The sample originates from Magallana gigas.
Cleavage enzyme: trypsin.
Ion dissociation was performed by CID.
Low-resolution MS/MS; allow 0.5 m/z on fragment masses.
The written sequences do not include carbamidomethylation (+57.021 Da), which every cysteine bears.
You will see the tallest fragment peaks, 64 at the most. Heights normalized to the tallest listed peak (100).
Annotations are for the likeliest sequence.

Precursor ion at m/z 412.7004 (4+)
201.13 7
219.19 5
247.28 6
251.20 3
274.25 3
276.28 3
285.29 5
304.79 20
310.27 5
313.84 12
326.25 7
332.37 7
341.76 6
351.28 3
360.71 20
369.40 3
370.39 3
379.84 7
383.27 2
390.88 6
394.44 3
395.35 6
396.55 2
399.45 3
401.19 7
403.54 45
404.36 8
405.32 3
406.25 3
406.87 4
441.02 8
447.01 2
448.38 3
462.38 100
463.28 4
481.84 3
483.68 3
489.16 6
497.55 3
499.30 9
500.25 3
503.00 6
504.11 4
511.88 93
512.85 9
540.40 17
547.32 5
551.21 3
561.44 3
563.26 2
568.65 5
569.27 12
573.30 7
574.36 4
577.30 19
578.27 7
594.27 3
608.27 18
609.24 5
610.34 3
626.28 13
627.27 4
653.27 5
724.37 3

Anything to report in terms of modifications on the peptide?
No modifications to list.

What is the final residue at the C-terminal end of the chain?
Lysine (K)

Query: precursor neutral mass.
1646.772 Da, calculated as (m/z − 1.00728) × 4.

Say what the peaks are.
b8²⁺ = 462.38, b9²⁺ or y4 = 511.88, b10³⁺ = 360.71, y6-H2O = 608.27, b10²⁺ = 540.40, y6 = 626.28, y6²⁺ = 313.84, y5 = 569.27, y6-H2O isotope = 609.24, y6 isotope = 627.27

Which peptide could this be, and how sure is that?
HELVHSGYVGGSDYK (98%)

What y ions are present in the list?
y5 and y6.

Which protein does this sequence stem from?
Short-chain collagen C4 (A0A8W8IGW0), residues 47 to 61 (not unique: other genes encoding it, 2).